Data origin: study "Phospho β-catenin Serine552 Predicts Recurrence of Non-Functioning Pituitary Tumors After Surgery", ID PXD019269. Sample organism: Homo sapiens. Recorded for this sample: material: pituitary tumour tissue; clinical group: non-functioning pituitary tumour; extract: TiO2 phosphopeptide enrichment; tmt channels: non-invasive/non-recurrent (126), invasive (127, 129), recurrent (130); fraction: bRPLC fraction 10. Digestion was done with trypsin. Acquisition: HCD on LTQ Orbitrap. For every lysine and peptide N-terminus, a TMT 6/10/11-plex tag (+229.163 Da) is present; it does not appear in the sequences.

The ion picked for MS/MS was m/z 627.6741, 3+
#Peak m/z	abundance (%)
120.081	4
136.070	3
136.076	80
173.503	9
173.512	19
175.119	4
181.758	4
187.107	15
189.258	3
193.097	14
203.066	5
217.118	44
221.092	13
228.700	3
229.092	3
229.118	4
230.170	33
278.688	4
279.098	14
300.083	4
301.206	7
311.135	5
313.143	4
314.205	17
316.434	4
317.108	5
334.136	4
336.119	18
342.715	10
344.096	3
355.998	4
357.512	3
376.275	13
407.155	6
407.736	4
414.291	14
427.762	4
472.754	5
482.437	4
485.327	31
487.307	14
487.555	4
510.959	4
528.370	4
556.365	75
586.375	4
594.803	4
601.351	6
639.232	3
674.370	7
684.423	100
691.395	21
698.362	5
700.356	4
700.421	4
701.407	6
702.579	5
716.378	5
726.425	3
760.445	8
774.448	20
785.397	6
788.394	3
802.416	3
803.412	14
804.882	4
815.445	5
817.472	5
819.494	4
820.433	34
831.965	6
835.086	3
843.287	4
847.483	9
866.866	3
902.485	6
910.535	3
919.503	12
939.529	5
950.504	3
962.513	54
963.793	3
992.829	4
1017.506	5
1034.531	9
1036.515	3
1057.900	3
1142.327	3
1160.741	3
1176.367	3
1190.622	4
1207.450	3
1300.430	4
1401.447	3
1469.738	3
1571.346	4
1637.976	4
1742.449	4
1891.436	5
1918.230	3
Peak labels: 136.08 -> imm Y, 193.10 -> int(GY-CO), 203.07 -> y2-NH3, 221.09 -> int(GY), 229.09 -> int(NN), 229.12 -> int(VE), 230.17 -> tag ion, 279.10 -> int(YD), 301.21 -> b1, 317.11 -> y3-NH3, 334.14 -> y3, 336.12 -> int(GYD), 407.16 -> int(AGYD), 414.29 -> b2, 485.33 -> b3, 487.31 -> int(EK), 528.37 -> a4, 556.37 -> b4, 586.38 -> int(VEK), 601.35 -> int(EKN), 674.37 -> y4-NH3, 684.42 -> b6, 691.40 -> y4, 700.42 -> int(VEKN), 701.41 -> int(DVEK), 774.45 -> b11++, 802.42 -> y5-H2O, 803.41 -> y5-NH3, 819.49 -> a7, 820.43 -> y5, 847.48 -> b7, 902.49 -> y6-NH3, 919.50 -> y6, 962.51 -> b8, 1017.51 -> y7-NH3, 1034.53 -> y7, 1190.62 -> b10
Top hit: ALAAAGYDVEKNNS
Est. probability: 99%
Not ruled out: -
PTMs: only the fixed ones | Elemental formula: C76[13C]8H135N19[15N]2O27 | Matched intensity: 66% | Cleavages seen: 10 of 13 | Observed mass: 1880.000 Da | Order taken from the database: A5-G6, N12-S14